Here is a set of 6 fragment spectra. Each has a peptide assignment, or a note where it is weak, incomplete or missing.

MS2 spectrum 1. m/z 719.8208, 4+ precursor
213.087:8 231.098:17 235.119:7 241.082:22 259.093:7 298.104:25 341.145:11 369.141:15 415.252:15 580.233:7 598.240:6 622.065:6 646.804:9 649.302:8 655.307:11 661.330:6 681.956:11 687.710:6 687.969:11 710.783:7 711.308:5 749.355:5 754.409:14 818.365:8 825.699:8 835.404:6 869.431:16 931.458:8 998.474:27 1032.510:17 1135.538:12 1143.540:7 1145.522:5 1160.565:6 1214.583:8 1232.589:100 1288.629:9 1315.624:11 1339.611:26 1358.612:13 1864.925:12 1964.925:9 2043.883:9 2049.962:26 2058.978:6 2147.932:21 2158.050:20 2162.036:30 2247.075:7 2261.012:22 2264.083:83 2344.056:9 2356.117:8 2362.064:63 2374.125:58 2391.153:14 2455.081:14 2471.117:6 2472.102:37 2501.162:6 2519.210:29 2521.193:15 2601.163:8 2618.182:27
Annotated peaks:
mz,ion
415.252,y_3
754.409,y_7
869.431,y_8
998.474,y_9
1135.538,y_10
1232.589,y_11
2147.932,y_18
2261.012,y_19
2362.064,y_20
2618.182,y_23
259.093,b_2
1214.583,y_11-H2O
1315.624,y_12-H3PO4
2049.962,y_18-H3PO4
2264.083,y_20-H3PO4
2344.056,y_20-H2O
2472.102,y_21-H2O
2601.163,y_23-NH3
241.082,b_2-H2O
298.104,b_3-H2O
369.141,b_4-H2O
231.098,a_2
235.119,PH internal
Rank 1: EEGAQTLEEDR[+6.0201]AQT[+79.9663]PHEDGGPQPHR[+6.0201] (prob. 85%); or EEGAQT[+79.9663]LEEDR[+6.0201]AQTPHEDGGPQPHR[+6.0201] (prob. 5%)
Modified residues: a heavy SILAC label on R11, phosphorylation on T14 and a heavy SILAC label on R25 | Error: -0.7 ppm | Protein's organism: Homo sapiens | Measured neutral mass: 2875.254 Da

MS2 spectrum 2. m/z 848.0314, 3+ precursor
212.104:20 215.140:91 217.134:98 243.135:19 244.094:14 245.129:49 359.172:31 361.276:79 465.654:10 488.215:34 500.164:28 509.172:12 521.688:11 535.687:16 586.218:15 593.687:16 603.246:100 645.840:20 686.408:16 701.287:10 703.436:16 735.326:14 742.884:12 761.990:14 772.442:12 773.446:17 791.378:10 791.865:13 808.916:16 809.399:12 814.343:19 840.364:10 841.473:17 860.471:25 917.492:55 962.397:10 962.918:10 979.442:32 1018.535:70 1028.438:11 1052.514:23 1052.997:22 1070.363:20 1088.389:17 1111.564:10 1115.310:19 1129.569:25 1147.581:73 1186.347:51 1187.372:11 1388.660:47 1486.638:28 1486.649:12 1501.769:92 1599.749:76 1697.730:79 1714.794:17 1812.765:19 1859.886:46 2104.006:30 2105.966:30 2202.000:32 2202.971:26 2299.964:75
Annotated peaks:
mz,ion
361.276,y_3
703.436,y_7
1486.638,y_13
1697.730,y_15
1812.765,y_16
1028.438,y_18++
2299.964,y_20
243.135,b_2
686.408,y_7-NH3
1388.660,y_13-H3PO4
1599.749,y_15-H3PO4
840.364,y_15-H2O++
1714.794,y_16-H3PO4
962.397,y_17-H2O++
979.442,y_18-H3PO4++
2202.000,y_20-H3PO4
215.140,a_2
359.172,PFN internal
488.215,PFNE internal
603.246,PFNED internal
Rank 1: EIPFNEDPNPNTHS[+79.9663]S[+79.9663]GPSTPLK[+4.0251] (prob. 35%); or EIPFNEDPNPNT[+79.9663]HSS[+79.9663]GPSTPLK[+4.0251] (prob. 25%); or EIPFNEDPNPNT[+79.9663]HS[+79.9663]SGPSTPLK[+4.0251] (prob. 15%); or none of these (prob. 25%)
Measured neutral mass: 2541.072 Da

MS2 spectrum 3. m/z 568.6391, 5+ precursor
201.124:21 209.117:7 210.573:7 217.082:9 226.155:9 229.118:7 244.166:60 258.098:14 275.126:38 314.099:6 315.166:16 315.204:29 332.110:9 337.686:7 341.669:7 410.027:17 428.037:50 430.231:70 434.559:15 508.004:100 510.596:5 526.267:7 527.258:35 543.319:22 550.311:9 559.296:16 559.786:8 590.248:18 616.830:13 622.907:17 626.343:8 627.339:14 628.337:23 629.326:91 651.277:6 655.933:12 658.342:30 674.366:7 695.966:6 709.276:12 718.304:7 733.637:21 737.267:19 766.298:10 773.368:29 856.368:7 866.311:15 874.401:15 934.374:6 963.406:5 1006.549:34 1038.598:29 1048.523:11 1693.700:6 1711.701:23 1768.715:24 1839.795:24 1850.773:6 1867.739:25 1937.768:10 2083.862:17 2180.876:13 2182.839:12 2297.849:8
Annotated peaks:
mz,ion
244.166,y_2
315.204,y_3
430.231,y_4
543.319,y_5
658.342,y_6
773.368,y_7
275.126,b_2
622.907,b_15+++
655.933,b_16+++
766.298,b_19+++
226.155,y_2-H2O
737.267,b_6-H3PO4
866.311,b_7-H3PO4
1711.701,b_14-H3PO4
1768.715,b_15-H3PO4
2083.862,b_18-H3PO4
314.099,TDD-H2O internal
332.110,TDD internal
Rank 1: HHYDS[+79.9663]DEKSETREN[+0.9840]GVTDDLDAPK (prob. 90%)
Modified residues: phosphorylation on S5 and deamidation on N14 | Error: -0.9 ppm | Protein's organism: Homo sapiens | Measured neutral mass: 2838.159 Da

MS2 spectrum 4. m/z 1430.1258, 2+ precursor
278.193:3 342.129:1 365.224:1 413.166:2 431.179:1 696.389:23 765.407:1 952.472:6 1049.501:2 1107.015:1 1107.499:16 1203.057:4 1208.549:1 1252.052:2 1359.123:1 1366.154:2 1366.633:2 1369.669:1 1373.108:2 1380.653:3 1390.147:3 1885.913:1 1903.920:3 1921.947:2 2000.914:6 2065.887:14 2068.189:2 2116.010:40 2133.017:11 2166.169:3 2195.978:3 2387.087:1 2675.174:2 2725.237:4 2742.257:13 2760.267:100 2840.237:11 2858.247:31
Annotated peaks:
mz,ion
278.193,y_2
365.224,y_3
696.389,y_6
1369.669,y_12
1107.499,y_20++
1252.052,y_23++
765.407,y_7-H3PO4
1903.920,y_18-H3PO4
952.472,y_18-H3PO4++
2116.010,y_20-H3PO4
2195.978,y_20-H2O
1203.057,y_23-H3PO4++
2065.887,b_20-H3PO4
Rank 1: LQDSSDPDTGSEEEGSSR[+6.0201]LS[+79.9663]PPHSPR[+6.0201] (prob. 85%); or none of these (prob. 15%)
Modified residues: a heavy SILAC label on R18, phosphorylation on S20 and a heavy SILAC label on R26 | Error: -0.8 ppm | Protein's organism: Homo sapiens | Measured neutral mass: 2858.237 Da

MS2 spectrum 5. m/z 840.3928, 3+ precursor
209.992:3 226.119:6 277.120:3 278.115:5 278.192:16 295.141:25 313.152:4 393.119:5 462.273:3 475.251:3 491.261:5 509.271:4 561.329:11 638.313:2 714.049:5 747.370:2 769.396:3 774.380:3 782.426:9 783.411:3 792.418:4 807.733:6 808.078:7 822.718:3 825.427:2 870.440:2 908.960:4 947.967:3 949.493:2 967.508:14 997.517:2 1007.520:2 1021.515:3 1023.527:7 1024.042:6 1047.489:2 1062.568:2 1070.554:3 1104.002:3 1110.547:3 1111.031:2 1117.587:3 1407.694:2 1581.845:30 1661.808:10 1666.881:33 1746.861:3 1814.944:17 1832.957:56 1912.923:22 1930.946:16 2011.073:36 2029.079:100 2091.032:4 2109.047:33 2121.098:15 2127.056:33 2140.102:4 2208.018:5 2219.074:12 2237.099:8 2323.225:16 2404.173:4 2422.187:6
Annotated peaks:
mz,ion
278.192,y_2
462.273,y_4
870.440,y_8
967.508,y_9
1407.694,y_13
1666.881,y_15
1930.946,y_17
2127.056,y_19
393.119,b_3
949.493,y_9-H2O
475.251,y_9-H2O++
825.427,y_15-NH3++
1832.957,y_17-H3PO4
1912.923,y_17-H2O
2029.079,y_19-H3PO4
2109.047,y_19-H2O
2237.099,y_20-H2O
295.141,b_3-H3PO4
491.261,b_5-H3PO4
807.733,prec-H3PO4+++
226.119,PQ internal
313.152,PQS internal
Rank 1: S[+79.9663]PQPVPS[+79.9663]PR[+6.0201]PQSQPPHSSPSPR[+6.0201] (prob. 60%); or S[+79.9663]PQPVPSPR[+6.0201]PQS[+79.9663]QPPHSSPSPR[+6.0201] (prob. 15%); or S[+79.9663]PQPVPSPR[+6.0201]PQSQPPHSS[+79.9663]PSPR[+6.0201] (prob. 5%); or none of these (prob. 20%)
Protein's organism: Homo sapiens | Measured neutral mass: 2518.157 Da

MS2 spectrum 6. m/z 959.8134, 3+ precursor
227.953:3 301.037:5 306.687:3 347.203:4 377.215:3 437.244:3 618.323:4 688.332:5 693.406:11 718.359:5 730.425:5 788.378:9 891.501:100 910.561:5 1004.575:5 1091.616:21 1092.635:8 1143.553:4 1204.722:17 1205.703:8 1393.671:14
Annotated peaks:
mz,ion
693.406,y_7
347.203,y_7++
891.501,y_9
1004.575,y_10
1091.616,y_11
1204.722,y_12
437.244,y_9-H2O++
377.215,b_4-H3PO4
618.323,b_7-H3PO4
Rank 1: VT[+79.9663]PPPGSGPQNQYGNVLSLPTPTSGLGR[+6.0201] (prob. 65%); or VTPPPGS[+79.9663]GPQNQYGNVLSLPTPTSGLGR[+6.0201] (prob. 15%); or VTPPPGSGPQNQY[+79.9663]GNVLSLPTPTSGLGR[+6.0201] (prob. 5%)
Protein's organism: Homo sapiens | Measured neutral mass: 2876.418 Da

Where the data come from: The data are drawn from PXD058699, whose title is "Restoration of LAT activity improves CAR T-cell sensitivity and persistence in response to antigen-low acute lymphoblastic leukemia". Organism(s): Homo sapiens. The enzyme used for digestion was trypsin. The experiment used Q Exactive HF-X as its mass spectrometer. Fragment m/z values are singly charged equivalents where a charge could be assigned, and as recorded otherwise.